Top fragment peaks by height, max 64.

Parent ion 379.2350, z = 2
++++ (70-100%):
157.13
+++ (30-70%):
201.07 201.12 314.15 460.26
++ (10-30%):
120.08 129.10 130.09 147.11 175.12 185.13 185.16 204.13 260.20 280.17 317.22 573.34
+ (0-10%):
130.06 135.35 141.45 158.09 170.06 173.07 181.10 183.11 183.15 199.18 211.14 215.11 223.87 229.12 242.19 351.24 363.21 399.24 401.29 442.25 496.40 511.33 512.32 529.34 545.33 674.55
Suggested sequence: AILPCIK (tentative, 50%) / AIIPCIK (tentative, 50%)
Peak labels, taking the likeliest candidate: a2 at 157.13 | y4 at 460.26 | LPC internal at 314.15 | PC internal at 201.07 | y1 at 147.11 | y2 at 260.20 | y5 at 573.34 | b2 at 185.13 | y1-18 at 129.10 | y1-17 at 130.09 | y3 at 363.21 | LP internal at 211.14 | y2-18 at 242.19 | y4-18 at 442.25 | PC-28 internal at 173.07 | LP-28 internal at 183.15

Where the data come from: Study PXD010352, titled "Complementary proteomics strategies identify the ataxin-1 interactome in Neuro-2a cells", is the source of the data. The sample was prepared from Mus musculus. Experimental condition: strain: Neuro-2a; material: cell lysate pulldown; genotype: GFP-ataxin-1[85Q] expression; treatment: arsenite; dose: 300 uM; time: 1 h arsenite after 24 h transfection; extract: GFP-trap pulldown. The enzyme used for digestion was trypsin. The mass spectrometer used for acquisition was Q Exactive.